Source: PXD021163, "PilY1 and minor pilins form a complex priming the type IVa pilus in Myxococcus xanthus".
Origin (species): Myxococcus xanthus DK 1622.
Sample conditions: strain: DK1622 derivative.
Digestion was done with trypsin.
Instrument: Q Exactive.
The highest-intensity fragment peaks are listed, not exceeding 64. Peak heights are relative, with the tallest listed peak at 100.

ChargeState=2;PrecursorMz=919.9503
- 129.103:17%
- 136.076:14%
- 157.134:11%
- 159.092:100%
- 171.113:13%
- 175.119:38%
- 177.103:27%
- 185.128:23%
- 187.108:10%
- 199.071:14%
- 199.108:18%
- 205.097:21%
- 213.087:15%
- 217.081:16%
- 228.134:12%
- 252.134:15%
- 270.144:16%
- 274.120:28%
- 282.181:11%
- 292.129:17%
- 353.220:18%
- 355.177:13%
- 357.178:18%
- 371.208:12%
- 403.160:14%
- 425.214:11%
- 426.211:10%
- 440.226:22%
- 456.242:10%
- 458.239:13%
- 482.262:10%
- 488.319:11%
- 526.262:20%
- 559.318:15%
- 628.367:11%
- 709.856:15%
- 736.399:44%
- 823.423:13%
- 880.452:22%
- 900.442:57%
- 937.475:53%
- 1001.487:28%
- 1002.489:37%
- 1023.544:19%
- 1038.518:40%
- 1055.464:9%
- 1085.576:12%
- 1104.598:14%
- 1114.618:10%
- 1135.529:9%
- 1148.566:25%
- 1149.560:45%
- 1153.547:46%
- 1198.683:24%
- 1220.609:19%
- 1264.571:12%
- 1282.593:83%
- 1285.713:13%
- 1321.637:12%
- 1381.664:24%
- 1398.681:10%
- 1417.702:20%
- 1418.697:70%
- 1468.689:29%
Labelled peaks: 175.119 y1+ +R; 425.214 y3+ +SY; 526.262 y4+ +T; 736.399 y6+ +PI; 823.423 y7+ +S; 880.452 y8+ +G; 937.475 y9+ +G; 1038.518 y10+ +T; 1153.547 y11+ +D; 1282.593 y12+ +E; 1381.664 y13+ +V; 1468.689 y14+ +S; 185.128 b2+ +LA; 371.208 b3+ +W; 458.239 b4+ +S; 1135.529 y11-H2O+; 1264.571 y12-H2O+; 440.226 b4-H2O+; 157.134 a2+; 187.108 int. SV; 199.071 int. DT-H2O; 217.081 int. DT; 274.120 int. WS; 136.076 immonium Y; 159.092 immonium W
Candidate: LAWSVEDTGGSPITSYR
Certainty: secure
Calculated mass: 1837.8846 Da; Precursor error: +0.8 ppm; Matched intensity: 48%; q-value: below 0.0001; Source protein: Fibronectin type III domain protein (MXAN_4796, Q1D315); Location: 225-241; Order not shown by the fragments: L1-A2, P12-I13, S15-Y16